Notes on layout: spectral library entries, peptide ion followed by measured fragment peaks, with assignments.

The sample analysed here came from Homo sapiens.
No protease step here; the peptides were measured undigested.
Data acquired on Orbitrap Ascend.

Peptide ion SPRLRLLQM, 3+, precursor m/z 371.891
	111.044   255
	129.055   168
	129.102   29
	133.032   72
	133.086   52
	150.058   85 y1
	167.082   32 b2-H2O
	175.055   34
	193.065   38
	199.181   69
	213.087   134
	219.081   77
	261.091   38 y2-NH3
	263.107   74
	268.978   72
	270.190   53
	282.053   39
	285.010   225
	288.203   29
	303.141   31
	307.134   60
	319.154   30
	321.692   26
	337.165   55
	340.039   27
	347.168   28
	351.160   31
	356.071   1000
	361.743   103
	391.154   28
	391.193   38
	403.229   51
	412.284   28
	453.805   32
	496.316   41
	504.328   26
	516.315   273
	521.257   37
	522.259   85
	538.949   176
	565.284   91
	566.287   242
	571.013   582
	593.354   26 b5-NH3
	609.311   79
	610.313   282
	610.381   362 b5
	629.399   125
	654.338   140
	695.466   91 a6
	706.434   67 b6-NH3
	723.462   213 b6
	742.378   54
	808.551   595 a7
	836.544   500 b7
	853.573   430
	871.442   31
	936.610   548 a8
	947.581   43 b8-NH3
	961.598   54
	964.605   476 b8
	990.621   841
	1009.596   118 y8-NH3
	1048.625   274
ID confidence: 0.95

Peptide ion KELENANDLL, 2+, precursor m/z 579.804
	120.081   20
	129.102   176
	132.102   38 y1
	133.086   18
	135.034   13
	136.076   43
	165.055   18
	173.129   22
	182.082   16
	185.165   12
	199.108   24
	201.123   24
	227.103   51
	229.119   17
	230.077   18
	231.171   12
	235.144   19
	240.134   69 b2-H2O
	245.186   27 y2
	258.145   15 b2
	260.197   62
	326.172   14
	344.182   93
	371.229   38 b3
	398.252   12
	457.715   48 b8 2+
	491.746   14
	500.272   32 b4
	527.294   27
	530.315   21
	561.322   14
	597.290   22 b5-NH3
	614.318   18 b5
	628.343   13
	656.336   99
	657.280   12
	683.281   23
	685.354   29 b6
	701.295   43
	741.427   24
	769.424   116
	770.349   19
	796.367   56
	799.397   22 b7
	814.374   139
	862.452   12
	863.455   25
	870.470   76
	883.396   28
	896.419   15 b8-H2O
	897.398   84 b8-NH3
	898.465   427
	914.422   507 b8
	927.455   61
	947.392   40
	976.537   14
	1009.501   12 b9-H2O
	1010.484   20 b9-NH3
	1026.554   17
	1027.509   140 b9
	1040.476   27
	1044.568   96
	1139.633   62
	1157.653   1000
ID confidence: 0.99

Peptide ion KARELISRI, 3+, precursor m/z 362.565
	110.071   76
	119.049   25
	120.081   57
	120.996   25
	121.004   31
	121.011   38
	121.018   45
	121.025   81
	121.043   45
	121.050   36
	121.058   32
	121.065   40
	121.072   28
	129.103   52
	130.065   23
	132.102   46 y1
	136.076   177
	169.134   39
	188.049   64
	211.120   30
	217.137   105
	249.128   23
	262.152   49
	275.103   59
	281.139   32
	283.139   37
	291.123   36
	306.120   32
	309.134   43
	324.131   31
	327.146   24
	344.017   24
	345.136   35
	357.224   38 y3-H2O
	375.235   174 y3
	387.236   23
	391.208   26
	413.719   27
	427.749   23
	436.753   28
	440.262   69
	443.778   40 y7 2+
	468.257   39 b4-NH3
	469.236   43
	470.284   33
	488.320   98 y4
	497.259   27
	514.291   26
	553.347   69
	568.240   24
	581.342   41 b5-NH3
	582.284   28
	583.356   32
	601.404   34 y5
	653.319   25
	708.345   74
	722.370   24
	723.434   85
	730.447   35 y6
	844.501   779
	955.568   379
	957.584   1000 y8
	972.594   48
	1068.653   202
ID confidence: 0.99

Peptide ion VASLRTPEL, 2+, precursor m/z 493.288
	110.072   47
	118.086   66
	131.082   147
	132.102   78 y1
	136.076   252
	143.118   291 a2
	159.077   61
	171.113   127 b2
	189.123   68
	199.181   158
	227.176   69
	228.135   43
	231.171   144
	233.150   45
	235.144   207
	240.098   42
	249.160   83
	263.139   139
	316.152   38
	334.177   46
	335.693   102
	340.199   109
	352.162   48
	358.198   38 y3
	362.209   46
	399.722   38 y7-NH3 2+
	411.236   67
	429.234   49
	443.250   78
	444.209   37
	451.231   47
	457.733   48
	465.246   56
	512.319   83
	514.245   45
	521.283   75
	539.295   136
	542.319   114
	564.290   69
	572.269   48
	609.975   38
	613.311   71
	615.348   58 y5
	642.394   51
	643.306   52
	652.377   191
	660.386   52
	670.379   53
	684.350   163
	728.341   116
	728.432   61 y6
	755.395   47
	783.438   39
	794.498   45
	798.437   122 y7-NH3
	815.459   1000 y7
	818.455   40
	826.480   38 a8
	827.408   160
	853.455   66
	854.474   213 b8
	868.478   53
	886.495   484 y8
	985.562   50
ID confidence: 0.99